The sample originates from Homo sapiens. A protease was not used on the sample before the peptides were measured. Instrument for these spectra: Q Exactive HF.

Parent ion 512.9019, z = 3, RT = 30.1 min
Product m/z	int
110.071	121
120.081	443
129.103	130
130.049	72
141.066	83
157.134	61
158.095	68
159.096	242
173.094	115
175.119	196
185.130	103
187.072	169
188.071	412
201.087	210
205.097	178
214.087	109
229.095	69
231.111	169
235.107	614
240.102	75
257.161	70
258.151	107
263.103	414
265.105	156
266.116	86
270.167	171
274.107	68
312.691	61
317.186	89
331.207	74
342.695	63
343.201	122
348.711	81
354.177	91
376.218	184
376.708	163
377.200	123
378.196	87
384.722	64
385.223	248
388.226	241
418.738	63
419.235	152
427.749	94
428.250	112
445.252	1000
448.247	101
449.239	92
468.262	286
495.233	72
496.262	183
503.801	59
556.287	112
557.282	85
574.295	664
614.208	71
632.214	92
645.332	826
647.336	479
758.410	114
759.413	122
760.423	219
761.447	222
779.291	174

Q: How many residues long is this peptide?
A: 16 residues in total.

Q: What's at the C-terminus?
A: Residue: arginine (R).

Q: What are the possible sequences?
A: ADSGEGDFLAEGGGVR
Certainty: 99%

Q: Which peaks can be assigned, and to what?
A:
- immonium F, 120.081
- y1-NH3, 158.095
- y1, 175.119
- b2, 187.072
- y2-NH3, 257.161
- b3, 274.107
- y3, 331.207
- y4, 388.226
- y5, 445.252
- y6-H2O, 556.287
- y6, 574.295
- b7-H2O, 614.208
- b7, 632.214
- y7, 645.332
- y8, 758.410
- b8, 779.291